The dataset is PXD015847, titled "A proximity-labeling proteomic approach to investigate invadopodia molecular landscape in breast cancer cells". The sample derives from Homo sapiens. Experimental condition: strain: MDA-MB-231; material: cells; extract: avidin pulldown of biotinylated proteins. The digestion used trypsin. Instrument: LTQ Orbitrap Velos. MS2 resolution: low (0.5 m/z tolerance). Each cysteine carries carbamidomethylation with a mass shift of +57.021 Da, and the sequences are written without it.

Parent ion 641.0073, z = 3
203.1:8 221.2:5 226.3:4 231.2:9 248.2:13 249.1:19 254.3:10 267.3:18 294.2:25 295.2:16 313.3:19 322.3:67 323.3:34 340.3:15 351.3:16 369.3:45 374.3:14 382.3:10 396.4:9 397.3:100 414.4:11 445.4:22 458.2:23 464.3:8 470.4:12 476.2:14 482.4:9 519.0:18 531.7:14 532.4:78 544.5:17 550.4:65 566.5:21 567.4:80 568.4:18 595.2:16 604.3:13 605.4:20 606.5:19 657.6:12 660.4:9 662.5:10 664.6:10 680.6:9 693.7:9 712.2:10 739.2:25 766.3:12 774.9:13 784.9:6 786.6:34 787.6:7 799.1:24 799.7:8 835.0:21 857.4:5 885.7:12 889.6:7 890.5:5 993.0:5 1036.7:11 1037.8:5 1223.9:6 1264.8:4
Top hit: (+26)-NLATAYDNFVELVANLK
Assignment confidence: less likely, 35%
Not ruled out: something unlisted [more likely than not, 65%]
Fragment matches: 226.3 = a2, 254.3 = b2, 374.3 = y3, 445.4 = y4, 519.0 = b9^2+, 544.5 = y5, 657.6 = y6, 660.4 = b6, 680.6 = b12-H2O^2+, 739.2 = b13^2+, 786.6 = y7, 787.6 = y7 isotope, 799.1 = y14^2+, 885.7 = y8, 889.6 = b8, 890.5 = b8 isotope, 1036.7 = b9, 1037.8 = b9 isotope, 1264.8 = b11